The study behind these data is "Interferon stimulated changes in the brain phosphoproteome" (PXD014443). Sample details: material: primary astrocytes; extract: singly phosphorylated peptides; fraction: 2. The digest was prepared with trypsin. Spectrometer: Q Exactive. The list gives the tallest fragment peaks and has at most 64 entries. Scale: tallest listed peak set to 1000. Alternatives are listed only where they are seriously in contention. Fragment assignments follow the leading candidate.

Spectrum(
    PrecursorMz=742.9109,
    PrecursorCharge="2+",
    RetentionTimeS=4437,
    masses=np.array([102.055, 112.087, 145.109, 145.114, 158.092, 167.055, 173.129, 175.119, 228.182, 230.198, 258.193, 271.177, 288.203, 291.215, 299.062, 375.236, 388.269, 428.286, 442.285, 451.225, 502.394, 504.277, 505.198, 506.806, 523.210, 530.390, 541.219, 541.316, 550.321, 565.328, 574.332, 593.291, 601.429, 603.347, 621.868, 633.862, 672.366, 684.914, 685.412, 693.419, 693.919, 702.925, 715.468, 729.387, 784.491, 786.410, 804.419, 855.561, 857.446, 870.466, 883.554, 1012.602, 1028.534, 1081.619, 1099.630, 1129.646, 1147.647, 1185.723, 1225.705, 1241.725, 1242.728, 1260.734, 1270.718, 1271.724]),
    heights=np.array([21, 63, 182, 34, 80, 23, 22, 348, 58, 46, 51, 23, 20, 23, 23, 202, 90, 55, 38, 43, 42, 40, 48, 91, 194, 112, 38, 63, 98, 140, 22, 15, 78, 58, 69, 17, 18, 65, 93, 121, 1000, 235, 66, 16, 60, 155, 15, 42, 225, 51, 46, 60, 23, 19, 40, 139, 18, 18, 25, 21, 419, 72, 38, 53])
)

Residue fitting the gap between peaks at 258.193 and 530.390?
gap=272.197; residue=lysine (K) with an iTRAQ 4-plex tag; residue mass=272.197

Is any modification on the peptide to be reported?
Yes, the peptide bears an iTRAQ 4-plex tag on the N-terminus, an iTRAQ 4-plex tag on K2 and phosphorylation on S6.

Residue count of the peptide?
It contains 11 residues.

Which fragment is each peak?
175.119: y1, 288.203: y2, 375.236: y3, 504.277: y4, 603.347: y5, 258.193: b1, 530.390: b2, 601.429: b3, 715.468: b5, 158.092: y1-NH3, 271.177: y2-NH3, 672.366: y6-H3PO4, 729.387: y7-H3PO4, 786.410: y8-H3PO4, 857.446: y9-H3PO4, 1129.646: y10-H3PO4, 565.328: y10-H3PO4++, 784.491: b6-H3PO4, 883.554: b7-H3PO4, 442.285: b7-H3PO4++, 1012.602: b8-H3PO4, 506.806: b8-H3PO4++, 1099.630: b9-H3PO4, 550.321: b9-H3PO4++, 230.198: a1, 502.394: a2, 693.919: precursor-H3PO4++, 102.055: Imm-E, 112.087: Imm-R-NH3, 145.109: tag ion

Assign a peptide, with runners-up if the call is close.
#1 (+144.10)-LK(+144.10)AGGS(+79.97)VESLR, 99%